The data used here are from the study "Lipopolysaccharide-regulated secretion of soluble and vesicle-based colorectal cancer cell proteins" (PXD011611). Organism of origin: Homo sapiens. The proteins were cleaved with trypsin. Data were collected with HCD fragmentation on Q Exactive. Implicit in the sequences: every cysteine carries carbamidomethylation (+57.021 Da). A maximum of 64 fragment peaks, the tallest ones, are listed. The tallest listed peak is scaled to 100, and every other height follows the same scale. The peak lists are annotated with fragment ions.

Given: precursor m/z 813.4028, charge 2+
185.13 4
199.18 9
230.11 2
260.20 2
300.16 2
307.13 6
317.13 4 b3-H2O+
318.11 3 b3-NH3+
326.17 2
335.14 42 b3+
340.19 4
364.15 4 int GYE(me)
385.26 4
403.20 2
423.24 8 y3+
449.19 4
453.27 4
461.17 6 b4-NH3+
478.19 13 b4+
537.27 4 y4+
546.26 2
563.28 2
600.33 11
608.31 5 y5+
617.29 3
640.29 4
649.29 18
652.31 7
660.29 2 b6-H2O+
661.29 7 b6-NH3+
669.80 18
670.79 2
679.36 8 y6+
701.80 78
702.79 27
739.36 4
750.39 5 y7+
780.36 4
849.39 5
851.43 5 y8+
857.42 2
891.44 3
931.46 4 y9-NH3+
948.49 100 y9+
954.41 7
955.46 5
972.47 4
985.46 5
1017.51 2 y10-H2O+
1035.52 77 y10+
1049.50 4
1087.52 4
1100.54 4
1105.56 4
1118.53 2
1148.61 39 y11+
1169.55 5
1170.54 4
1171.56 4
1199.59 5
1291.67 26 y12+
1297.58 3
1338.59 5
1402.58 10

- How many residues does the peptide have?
  Its length is 15 residues.

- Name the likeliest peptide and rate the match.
  NGYE(me)LSPTAAANFTR
Confidence in the match: 0.90
Runners-up: none

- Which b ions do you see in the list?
  b3 and b4.

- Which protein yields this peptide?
  Proteasome subunit beta type-2 (PSMB2, P49721), residues 71 to 85.